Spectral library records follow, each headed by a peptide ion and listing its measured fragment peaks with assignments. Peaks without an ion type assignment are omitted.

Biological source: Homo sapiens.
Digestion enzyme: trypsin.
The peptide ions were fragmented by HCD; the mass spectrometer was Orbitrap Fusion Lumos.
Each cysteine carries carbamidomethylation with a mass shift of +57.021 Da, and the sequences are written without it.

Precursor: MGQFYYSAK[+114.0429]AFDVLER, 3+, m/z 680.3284
- 175.118	109 y1
- 186.086	61 internal-GQ
- 283.144	92 internal-FY-CO
- 311.139	145 internal-FY
- 314.180	71 internal-AK[+114.0429]
- 317.128	246 b3
- 333.155	86 internal-GQF
- 401.213	93 internal-SAK[+114.0429]
- 417.245	129 y3
- 464.198	66 b4
- 472.249	94 internal-SAK[+114.0429]A
- 516.314	298 y4
- 546.297	150 y8 2+
- 564.279	73 internal-YSAK[+114.0429]
- 581.812	85 y9 2+
- 625.331	117 y10 2+
- 631.340	413 y5
- 706.862	106 y11 2+
- 707.363	125 y11 2+ iso1
- 778.408	667 y6
- 788.393	66 y12 2+
- 788.897	82 y12 2+ iso1
- 849.446	999 y7
- 861.928	97 y13 2+
- 954.470	87 y15 2+
- 1091.579	217 y8
- 1162.620	181 y9
- 1249.649	313 y10
- 1412.710	168 y11
Posterior probability: 99%